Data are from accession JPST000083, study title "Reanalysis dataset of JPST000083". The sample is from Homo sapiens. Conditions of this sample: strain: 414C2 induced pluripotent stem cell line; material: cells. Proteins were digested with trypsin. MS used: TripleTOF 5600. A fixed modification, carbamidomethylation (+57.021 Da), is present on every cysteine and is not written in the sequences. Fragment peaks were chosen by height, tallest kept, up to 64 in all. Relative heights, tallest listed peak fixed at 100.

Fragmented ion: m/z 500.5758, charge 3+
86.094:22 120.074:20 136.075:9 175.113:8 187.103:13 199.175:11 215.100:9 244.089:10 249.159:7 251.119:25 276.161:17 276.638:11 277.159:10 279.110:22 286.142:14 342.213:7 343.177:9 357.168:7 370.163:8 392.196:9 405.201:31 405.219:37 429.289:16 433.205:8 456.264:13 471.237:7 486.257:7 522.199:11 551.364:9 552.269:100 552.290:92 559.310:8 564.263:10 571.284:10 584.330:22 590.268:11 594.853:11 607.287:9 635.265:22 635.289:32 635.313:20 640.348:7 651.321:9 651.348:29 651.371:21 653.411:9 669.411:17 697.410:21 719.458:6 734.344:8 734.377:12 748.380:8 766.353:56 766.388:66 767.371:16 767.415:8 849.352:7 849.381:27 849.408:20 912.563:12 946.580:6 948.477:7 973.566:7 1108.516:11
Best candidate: MFLGDAVDVFETR
How sure: confident, 99%
Alternatives: none
Modifications: none; Calculated monoisotopic mass: 1498.7126 Da; Precursor error: -4.7 ppm; Share of listed intensity explained: 39%; Bond coverage: 8 of 12; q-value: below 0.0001; Source protein: Nucleoporin p58/p45 (NUP58, Q9BVL2); Location: 423-435; Taxon: Homo sapiens
Ion assignments:
y4 552.27
y6 766.39
b6 635.29
y3 405.20
y5 651.35
b8 849.38
a2 251.12
imm L/I 86.09
b2 279.11
y2 276.16
y10 1108.52
y4++ 276.64
int. GDA 244.09
b3 392.20
a6 607.29
int. FLGD 433.21
b7 734.34